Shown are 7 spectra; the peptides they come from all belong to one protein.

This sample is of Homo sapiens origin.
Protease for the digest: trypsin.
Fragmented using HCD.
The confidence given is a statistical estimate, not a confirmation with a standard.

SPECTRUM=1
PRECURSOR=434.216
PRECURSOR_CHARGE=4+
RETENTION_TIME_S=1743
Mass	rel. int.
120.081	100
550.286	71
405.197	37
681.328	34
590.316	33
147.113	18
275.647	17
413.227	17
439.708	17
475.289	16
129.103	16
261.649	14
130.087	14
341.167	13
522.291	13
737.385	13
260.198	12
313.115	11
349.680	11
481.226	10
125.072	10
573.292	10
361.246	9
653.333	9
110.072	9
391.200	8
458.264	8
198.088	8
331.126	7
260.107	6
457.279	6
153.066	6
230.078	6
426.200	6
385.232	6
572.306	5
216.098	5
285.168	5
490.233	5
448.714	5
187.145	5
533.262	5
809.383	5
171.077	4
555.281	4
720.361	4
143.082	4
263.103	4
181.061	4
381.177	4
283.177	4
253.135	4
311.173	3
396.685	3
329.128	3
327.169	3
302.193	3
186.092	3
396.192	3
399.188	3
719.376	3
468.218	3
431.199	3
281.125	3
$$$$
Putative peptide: RQQHMQSTFDNTIK
ID confidence: 99%
Assignments:
  110.072 immonium H
  120.081 immonium F
  129.103 y1-H2O
  130.087 y1-NH3
  147.113 y1
  198.088 int QS-H2O
  216.098 int QS
  230.078 int DN
  260.107 int MQ
  260.198 y2
  263.103 int FD
  275.647 b4++
  285.168 b2
  313.115 int DNT-H2O
  331.126 int DNT
  341.167 b5++
  361.246 y3
  385.232 a3
  396.685 b6-NH3++
  405.197 b6++
  413.227 b3
  439.708 b7-H2O++
  448.714 b7++
  457.279 y4-H2O
  458.264 y4-NH3
  475.289 y4
  490.233 b8-H2O++
  522.291 a4
  533.262 b4-NH3
  550.286 b4
  572.306 y5-H2O
  573.292 y5-NH3
  590.316 y5
  653.333 a5
  681.328 b5
  719.376 y6-H2O
  720.361 y6-NH3
  737.385 y6
  809.383 b6

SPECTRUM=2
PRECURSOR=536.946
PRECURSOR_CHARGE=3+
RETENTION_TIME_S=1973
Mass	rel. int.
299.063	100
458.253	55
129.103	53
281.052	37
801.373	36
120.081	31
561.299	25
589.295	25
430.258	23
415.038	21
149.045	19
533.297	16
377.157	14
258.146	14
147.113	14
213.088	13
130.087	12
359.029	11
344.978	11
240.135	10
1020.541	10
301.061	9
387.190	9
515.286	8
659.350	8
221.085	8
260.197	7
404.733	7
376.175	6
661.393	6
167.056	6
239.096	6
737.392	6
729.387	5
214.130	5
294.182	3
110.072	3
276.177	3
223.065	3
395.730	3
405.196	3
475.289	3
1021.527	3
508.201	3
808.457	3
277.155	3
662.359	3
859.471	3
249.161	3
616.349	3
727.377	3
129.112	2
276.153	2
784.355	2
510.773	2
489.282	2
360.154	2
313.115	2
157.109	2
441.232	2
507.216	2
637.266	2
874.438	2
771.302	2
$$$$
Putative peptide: RGPFMPDFKKEEK
ID confidence: 99%
Assignments:
  120.081 immonium F
  129.103 y1-H2O
  129.112 a1
  130.087 y1-NH3
  147.113 y1
  214.130 b2
  258.146 y2-H2O
  276.153 y2
  360.154 int PDF
  387.190 y3-H2O
  395.730 y6-H2O++
  404.733 y6++
  405.196 y3
  430.258 a4
  458.253 b4
  510.773 y8++
  515.286 y4-H2O
  533.297 y4
  561.299 a5
  589.295 b5
  616.349 int PDFKK
  661.393 y5
  784.355 b7-NH3
  801.373 b7
  808.457 y6
  1020.541 y8

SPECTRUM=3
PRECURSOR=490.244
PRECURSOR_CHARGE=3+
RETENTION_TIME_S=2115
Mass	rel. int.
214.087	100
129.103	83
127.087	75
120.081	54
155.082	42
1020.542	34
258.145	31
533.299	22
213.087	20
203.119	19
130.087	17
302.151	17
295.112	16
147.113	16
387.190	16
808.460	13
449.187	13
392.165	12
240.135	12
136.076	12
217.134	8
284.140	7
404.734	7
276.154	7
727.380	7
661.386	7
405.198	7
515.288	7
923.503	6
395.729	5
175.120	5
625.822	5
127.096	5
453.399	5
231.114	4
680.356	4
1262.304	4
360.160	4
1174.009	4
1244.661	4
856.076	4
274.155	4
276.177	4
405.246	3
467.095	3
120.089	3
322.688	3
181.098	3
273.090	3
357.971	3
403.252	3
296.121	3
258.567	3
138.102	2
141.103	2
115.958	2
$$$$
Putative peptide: GPFM[Oxidation]PDFKKEEK
ID confidence: 99%
Assignments:
  120.081 immonium F
  127.087 a2
  129.103 y1-H2O
  130.087 y1-NH3
  147.113 y1
  155.082 b2
  213.087 int PD
  258.145 y2-H2O
  274.155 a3
  276.154 y2
  284.140 b3-H2O
  295.112 int FM[Oxidation]
  302.151 b3
  322.688 y5-NH3++
  387.190 y3-H2O
  392.165 int PFM[Oxidation]
  395.729 y6-H2O++
  404.734 y6++
  405.198 y3
  449.187 b4
  515.288 y4-H2O
  533.299 y4
  661.386 y5
  808.460 y6
  1020.542 y8

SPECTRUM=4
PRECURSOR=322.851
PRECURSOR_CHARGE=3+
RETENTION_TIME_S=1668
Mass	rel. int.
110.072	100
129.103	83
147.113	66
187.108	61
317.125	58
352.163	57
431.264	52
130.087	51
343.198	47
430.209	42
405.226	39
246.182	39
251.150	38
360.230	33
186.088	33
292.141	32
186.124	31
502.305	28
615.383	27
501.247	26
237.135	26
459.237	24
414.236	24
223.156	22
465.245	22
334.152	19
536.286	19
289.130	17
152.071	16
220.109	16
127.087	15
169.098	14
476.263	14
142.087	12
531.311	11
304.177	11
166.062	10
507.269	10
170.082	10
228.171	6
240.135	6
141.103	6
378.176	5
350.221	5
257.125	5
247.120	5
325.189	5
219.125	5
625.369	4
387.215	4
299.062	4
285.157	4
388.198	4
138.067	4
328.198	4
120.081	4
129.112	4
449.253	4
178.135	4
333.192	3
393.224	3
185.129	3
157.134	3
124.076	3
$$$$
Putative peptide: DVHLAANVK
ID confidence: 99%
Assignments:
  110.072 immonium H
  129.103 y1-H2O
  130.087 y1-NH3
  147.113 y1
  157.134 int LA-CO
  185.129 int LA
  186.088 int AN
  187.108 a2
  223.156 int HL-CO
  228.171 y2-H2O
  237.135 int VH
  246.182 y2
  251.150 int HL
  257.125 int AAN
  285.157 int ANV
  334.152 b3-H2O
  343.198 y3-NH3
  350.221 int VHL
  352.163 b3
  360.230 y3
  393.224 int HLAA
  414.236 y4-NH3
  431.264 y4
  465.245 b4
  502.305 y5
  536.286 b5
  615.383 y6

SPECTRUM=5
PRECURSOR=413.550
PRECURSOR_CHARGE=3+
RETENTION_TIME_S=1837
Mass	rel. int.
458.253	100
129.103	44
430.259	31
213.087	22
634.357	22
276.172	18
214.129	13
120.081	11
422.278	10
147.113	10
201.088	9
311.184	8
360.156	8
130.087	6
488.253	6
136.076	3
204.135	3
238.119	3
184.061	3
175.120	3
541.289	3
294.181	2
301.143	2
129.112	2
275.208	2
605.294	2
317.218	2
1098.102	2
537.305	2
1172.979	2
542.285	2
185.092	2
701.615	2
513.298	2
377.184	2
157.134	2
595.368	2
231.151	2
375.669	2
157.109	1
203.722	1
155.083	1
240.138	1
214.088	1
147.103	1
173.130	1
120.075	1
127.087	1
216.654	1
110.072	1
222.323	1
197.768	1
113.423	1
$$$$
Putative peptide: RGPFM[Oxidation]PDFKK
ID confidence: 99%
Assignments:
  120.081 immonium F
  127.087 int GP-CO
  129.103 y1-H2O
  129.112 a1
  130.087 y1-NH3
  147.113 y1
  155.083 int GP
  185.092 int PD-CO
  213.087 int PD
  214.088 int PD isotope
  214.129 b2
  275.208 y2
  276.172 int FK
  311.184 b3
  360.156 int PDF
  422.278 y3
  430.259 a4
  458.253 b4
  488.253 int PDFK
  537.305 y4
  541.289 b5-CH4SO
  605.294 b5
  634.357 y5

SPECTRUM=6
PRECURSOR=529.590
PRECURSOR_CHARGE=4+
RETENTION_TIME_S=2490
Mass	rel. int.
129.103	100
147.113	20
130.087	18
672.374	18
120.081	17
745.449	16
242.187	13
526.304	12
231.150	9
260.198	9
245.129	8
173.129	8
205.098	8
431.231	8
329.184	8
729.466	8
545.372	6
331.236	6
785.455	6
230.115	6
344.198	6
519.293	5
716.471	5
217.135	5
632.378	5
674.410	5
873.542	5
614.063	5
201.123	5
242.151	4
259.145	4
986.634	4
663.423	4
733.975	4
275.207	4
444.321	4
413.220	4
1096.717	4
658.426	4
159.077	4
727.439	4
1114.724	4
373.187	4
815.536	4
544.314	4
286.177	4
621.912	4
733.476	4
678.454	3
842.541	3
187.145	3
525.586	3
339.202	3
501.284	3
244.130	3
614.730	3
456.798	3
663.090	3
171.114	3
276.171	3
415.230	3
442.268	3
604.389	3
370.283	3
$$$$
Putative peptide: KFGVSIQLKKLKAETLALK
ID confidence: 99%
Assignments:
  120.081 immonium F
  129.103 y1-H2O
  130.087 y1-NH3
  147.113 y1
  242.187 y2-H2O
  244.130 int GVS
  259.145 b2-NH3
  260.198 y2
  276.171 b2
  286.177 int TLA
  329.184 int SIQ
  331.236 y3
  370.283 int LKK
  415.230 b4-NH3
  442.268 int SIQL
  444.321 y4
  501.284 b5-H2O
  519.293 b5
  545.372 y5
  604.389 a6
  614.063 y17+++
  621.912 b11++
  632.378 b6
  663.090 y18+++
  663.423 y18+++ isotope
  674.410 y6
  678.454 y12++
  727.439 y7-H2O
  733.476 y13-H2O++
  733.975 y13-NH3++
  745.449 y7
  842.541 y15++
  873.542 y8
  986.634 y9
  1096.717 y10-H2O
  1114.724 y10

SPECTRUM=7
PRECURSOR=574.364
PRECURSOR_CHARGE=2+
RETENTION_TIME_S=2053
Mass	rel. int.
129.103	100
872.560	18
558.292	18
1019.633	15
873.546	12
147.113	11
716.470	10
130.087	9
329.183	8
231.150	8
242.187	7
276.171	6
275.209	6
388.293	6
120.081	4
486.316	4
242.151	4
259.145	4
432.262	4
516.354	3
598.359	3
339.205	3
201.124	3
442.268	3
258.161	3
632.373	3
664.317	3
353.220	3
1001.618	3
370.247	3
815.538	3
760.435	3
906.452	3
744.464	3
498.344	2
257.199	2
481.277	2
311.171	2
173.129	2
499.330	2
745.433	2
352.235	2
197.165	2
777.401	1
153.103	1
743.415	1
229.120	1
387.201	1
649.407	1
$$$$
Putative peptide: KFGVSIQLKK
ID confidence: 99%
Assignments:
  120.081 immonium F
  129.103 y1-H2O
  130.087 y1-NH3
  147.113 y1
  257.199 y2-H2O
  258.161 b2-H2O
  259.145 b2-NH3
  275.209 y2
  276.171 b2
  311.171 int SIQ-H2O
  329.183 int SIQ
  370.247 int QLK
  388.293 y3
  432.262 b4
  442.268 int SIQL
  498.344 y4-H2O
  499.330 y4-NH3
  516.354 y4
  632.373 b6
  716.470 y6
  743.415 b7-NH3
  760.435 b7
  815.538 y7
  872.560 y8
  1001.618 b9
  1019.633 y9

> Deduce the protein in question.
UDP-glucuronosyltransferase 3A2 (UGT3A2, Q3SY77).

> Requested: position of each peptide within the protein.
RGPFMPDFKK (60-69), RGPFMPDFKKEEK (60-72), GPFMPDFKKEEK (61-72), RQQHMQSTFDNTIK (213-226), DVHLAANVK (339-347), KFGVSIQLKK (405-414), KFGVSIQLKKLKAETLALK (405-423).

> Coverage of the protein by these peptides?
55 of the 523 residues, or 11%.